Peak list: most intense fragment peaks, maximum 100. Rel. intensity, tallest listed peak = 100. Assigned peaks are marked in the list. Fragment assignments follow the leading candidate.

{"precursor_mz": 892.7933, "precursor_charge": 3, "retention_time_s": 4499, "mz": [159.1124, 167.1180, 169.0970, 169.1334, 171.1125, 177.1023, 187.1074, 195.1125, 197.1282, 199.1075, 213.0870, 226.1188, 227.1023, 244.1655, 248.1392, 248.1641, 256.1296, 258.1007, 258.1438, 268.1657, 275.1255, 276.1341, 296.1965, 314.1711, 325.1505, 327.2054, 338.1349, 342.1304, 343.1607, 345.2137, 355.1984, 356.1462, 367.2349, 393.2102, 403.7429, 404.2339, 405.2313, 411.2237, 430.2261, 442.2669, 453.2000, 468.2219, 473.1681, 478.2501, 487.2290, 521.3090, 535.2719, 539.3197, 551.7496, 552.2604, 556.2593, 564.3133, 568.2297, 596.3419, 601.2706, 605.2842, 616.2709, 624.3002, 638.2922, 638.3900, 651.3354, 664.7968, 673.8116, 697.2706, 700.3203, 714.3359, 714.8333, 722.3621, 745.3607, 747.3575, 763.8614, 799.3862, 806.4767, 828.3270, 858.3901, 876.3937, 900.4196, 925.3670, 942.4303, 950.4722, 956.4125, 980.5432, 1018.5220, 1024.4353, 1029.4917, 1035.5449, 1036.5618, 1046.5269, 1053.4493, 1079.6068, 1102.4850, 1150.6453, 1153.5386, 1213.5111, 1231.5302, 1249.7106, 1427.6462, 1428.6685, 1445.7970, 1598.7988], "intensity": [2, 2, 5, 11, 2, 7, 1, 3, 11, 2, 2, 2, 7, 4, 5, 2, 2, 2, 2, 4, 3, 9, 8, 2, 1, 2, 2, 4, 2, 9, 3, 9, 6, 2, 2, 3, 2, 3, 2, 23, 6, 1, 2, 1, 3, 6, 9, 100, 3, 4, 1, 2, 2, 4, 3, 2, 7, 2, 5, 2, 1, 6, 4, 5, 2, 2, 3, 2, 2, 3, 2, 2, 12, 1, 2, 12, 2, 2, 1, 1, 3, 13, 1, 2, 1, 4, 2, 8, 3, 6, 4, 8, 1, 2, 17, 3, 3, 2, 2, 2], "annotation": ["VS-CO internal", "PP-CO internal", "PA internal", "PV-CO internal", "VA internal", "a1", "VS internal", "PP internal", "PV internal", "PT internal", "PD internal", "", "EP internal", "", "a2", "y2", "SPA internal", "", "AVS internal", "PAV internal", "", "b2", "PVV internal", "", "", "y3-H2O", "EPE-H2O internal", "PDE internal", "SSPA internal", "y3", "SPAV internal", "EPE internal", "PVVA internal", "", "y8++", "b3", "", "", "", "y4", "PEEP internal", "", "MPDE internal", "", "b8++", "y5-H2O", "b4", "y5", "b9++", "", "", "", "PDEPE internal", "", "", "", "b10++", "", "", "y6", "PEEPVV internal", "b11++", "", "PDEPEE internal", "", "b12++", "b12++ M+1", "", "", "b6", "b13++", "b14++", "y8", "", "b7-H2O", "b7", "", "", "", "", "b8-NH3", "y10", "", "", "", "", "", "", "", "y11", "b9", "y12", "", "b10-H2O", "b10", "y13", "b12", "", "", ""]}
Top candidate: (+57.02)-FAKMPDEPEEPVVAVSSPAVPPPTK
Conf.: low
Alternative assignments: FAK(+57.02)MPDEPEEPVVAVSSPAVPPPTK, very low
Same sequence; the site is what is uncertain.
Observed mass: 2675.358 Da

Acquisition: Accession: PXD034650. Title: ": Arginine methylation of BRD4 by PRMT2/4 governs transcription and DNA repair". This one is from Homo sapiens. The study asks how PRMT2/4-mediated arginine methylation regulates BRD4 in transcription and DNA repair. Myc-BRD4 expressed in HEK293T cells was immunoprecipitated, gel-separated and digested to map arginine methylation sites by LC-MS/MS. The digest was prepared with trypsin. MS2 spectra: HCD, acquired on Orbitrap Fusion Lumos.